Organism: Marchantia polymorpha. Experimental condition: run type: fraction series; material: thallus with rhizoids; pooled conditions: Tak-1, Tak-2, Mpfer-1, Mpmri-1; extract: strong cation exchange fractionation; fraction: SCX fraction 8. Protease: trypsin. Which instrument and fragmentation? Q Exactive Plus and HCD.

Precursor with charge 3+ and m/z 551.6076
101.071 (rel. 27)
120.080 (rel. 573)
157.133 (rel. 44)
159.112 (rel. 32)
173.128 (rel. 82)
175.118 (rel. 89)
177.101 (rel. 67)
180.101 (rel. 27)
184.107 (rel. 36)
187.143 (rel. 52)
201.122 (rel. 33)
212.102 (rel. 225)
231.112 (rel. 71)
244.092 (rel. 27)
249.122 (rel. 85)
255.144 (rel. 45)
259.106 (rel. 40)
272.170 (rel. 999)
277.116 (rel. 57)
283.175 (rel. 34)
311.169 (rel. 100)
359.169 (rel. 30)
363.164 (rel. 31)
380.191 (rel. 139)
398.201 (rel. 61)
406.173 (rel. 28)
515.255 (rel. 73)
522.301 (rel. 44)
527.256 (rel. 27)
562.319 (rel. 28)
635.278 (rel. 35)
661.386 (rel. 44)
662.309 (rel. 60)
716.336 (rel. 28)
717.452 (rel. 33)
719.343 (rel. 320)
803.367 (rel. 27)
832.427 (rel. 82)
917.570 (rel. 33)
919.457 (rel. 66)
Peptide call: EFFPNVSIGFQDPR
Certainty: 99%
Monoisotopic mass: 1651.7995 Da | Precursor error: +0.9 ppm | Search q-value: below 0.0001 | Precursor neutral mass: 1651.801 Da
Fragment matches: immonium Q = 101.071, immonium F = 120.080, SI-CO internal = 173.128, y1 = 175.118, PN-CO internal = 184.107, SI internal = 201.122, PN internal = 212.102, QD internal = 244.092, a2 = 249.122, y2-NH3 = 255.144, b2-H2O = 259.106, y2 = 272.170, b2 = 277.116, PNV internal = 311.169, FPN internal = 359.169, PNVS internal = 398.201, b3-H2O = 406.173, y4 = 515.255, b5 = 635.278, b6-H2O = 716.336, y6 = 719.343, b7-H2O = 803.367, y7 = 832.427, y8 = 919.457